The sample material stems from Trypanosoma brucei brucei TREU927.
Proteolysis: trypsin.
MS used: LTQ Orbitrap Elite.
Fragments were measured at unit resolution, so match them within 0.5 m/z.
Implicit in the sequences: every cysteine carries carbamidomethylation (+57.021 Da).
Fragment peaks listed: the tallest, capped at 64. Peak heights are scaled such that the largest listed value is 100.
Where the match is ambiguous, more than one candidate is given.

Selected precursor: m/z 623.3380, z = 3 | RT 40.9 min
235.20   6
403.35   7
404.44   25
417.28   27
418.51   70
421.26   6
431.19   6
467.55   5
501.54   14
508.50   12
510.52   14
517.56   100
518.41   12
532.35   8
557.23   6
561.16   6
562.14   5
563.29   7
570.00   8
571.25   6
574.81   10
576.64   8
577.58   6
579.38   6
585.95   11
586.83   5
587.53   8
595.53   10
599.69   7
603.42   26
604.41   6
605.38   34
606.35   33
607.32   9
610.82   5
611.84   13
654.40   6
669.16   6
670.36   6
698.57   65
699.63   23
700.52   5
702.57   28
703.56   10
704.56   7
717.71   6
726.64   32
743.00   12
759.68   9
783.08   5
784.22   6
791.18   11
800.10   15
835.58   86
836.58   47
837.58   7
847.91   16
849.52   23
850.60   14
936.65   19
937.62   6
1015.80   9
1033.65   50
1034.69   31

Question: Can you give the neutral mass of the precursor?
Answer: A neutral mass of 1866.992 Da follows from (m/z − 1.00728) × 3.

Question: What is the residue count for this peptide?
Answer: It contains 16 residues.

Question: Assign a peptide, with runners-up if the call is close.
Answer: LRDSLLHPSFVADLER (0.99)

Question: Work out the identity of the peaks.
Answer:
- 517.56: y9++
- 835.58: b7
- 418.51: b7++
- 698.57: b6
- 1033.65: y9
- 836.58: b7 isotope
- 726.64: b13++
- 1034.69: y9 isotope
- 702.57: y6
- 417.28: y3
- 603.42: y5
- 699.63: b6 isotope
- 849.52: y7
- 936.65: y8
- 847.91: b15++
- 800.10: y14++
- 850.60: y7 isotope
- 510.52: b9++
- 501.54: b9-H2O++
- 508.50: y9-H2O++
- 791.18: y14-H2O++
- 585.95: y10++ or y15+++
- 703.56: y6 isotope
- 532.35: y4
- 937.62: y8 isotope
- 669.16: b12++
- 604.41: y5 isotope
- 783.08: b14++

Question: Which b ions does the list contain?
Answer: b6, b7, b9, b12, b13, b14 and b15.